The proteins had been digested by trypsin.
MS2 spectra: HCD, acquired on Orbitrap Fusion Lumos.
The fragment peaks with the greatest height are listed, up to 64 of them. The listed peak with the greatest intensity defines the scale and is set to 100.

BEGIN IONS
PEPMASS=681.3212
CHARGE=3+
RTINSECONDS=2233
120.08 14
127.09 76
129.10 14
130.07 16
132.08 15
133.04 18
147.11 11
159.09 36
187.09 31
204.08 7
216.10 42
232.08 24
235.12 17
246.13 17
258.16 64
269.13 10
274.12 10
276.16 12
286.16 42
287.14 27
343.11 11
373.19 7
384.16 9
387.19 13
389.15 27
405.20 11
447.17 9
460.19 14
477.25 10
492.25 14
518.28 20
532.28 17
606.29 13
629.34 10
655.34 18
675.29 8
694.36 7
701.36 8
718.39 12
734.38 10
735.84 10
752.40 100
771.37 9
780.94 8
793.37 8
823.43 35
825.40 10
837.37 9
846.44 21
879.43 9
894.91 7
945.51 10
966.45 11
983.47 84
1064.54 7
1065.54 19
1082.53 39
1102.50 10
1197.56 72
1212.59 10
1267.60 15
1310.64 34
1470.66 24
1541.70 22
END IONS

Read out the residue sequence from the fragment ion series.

The precursor ion at m/z 681.3212 carries charge 3+, so its neutral mass is 2040.942 Da.

y series, reading in from the C-terminus, initial value water plus a proton (19.018):
y1 147.11: +128.09 = K
y2 276.16: +129.05 = E
y3 405.20: +129.04 = E
y4 518.28: +113.08 = L/I
y5 655.34: +137.06 = H
y6 752.40: +97.06 = P
y7 823.43: +71.03 = A
y8 983.47: +160.04 = C(+57.02)
y9 1082.53: +99.06 = V
y10 1197.56: +115.03 = D
y11 1310.64: +113.08 = L/I
y12 1470.66: +160.02 = C(+57.02)
y13 1541.70: +71.04 = A
From the last y ion to the intact peptide (MH+): 500.25 = a gap that this step does not resolve

Here is the b series, read from the N-terminus and starting from a proton (1.007):
b2 286.16: +285.15 = a gap consistent with E + R, or V + W
b3 373.19: +87.03 = S

From b 373.19, y 1541.70 and the neutral mass: 128.07 = Q

From these steps alone: {285.15}SQAC[+57.0215]LDVC[+57.0215]APHLEEK. Mass does not tell L from I, so L stands for either.

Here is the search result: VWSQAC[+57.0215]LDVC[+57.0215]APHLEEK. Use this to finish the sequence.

285.15: VW, 285.148 by calculation
Total: 2040.940 Da calculated, 2040.942 Da from the precursor.

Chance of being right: 0.99
Fragment annotation: 147.11 [y1], 276.16 [y2], 405.20 [y3], 518.28 [y4], 655.34 [y5], 752.40 [y6], 823.43 [y7], 983.47 [y8], 1082.53 [y9], 1197.56 [y10], 1310.64 [y11], 1470.66 [y12], 735.84 [y12++], 1541.70 [y13], 771.37 [y13++], 286.16 [b2], 373.19 [b3], 129.10 [y1-H2O], 387.19 [y3-H2O], 734.38 [y6-H2O], 966.45 [y8-NH3], 1064.54 [y9-H2O], 258.16 [a2], 204.08 [int AC[+57.0215]-CO], 216.10 [int SQ], 232.08 [int AC[+57.0215]], 235.12 [int PH], 274.12 [int WS], 389.15 [int C[+57.0215]LD], 447.17 [int SQAC[+57.0215]], 606.29 [int PHLEE], 133.04 [imm. C(cam)], 159.09 [imm. W]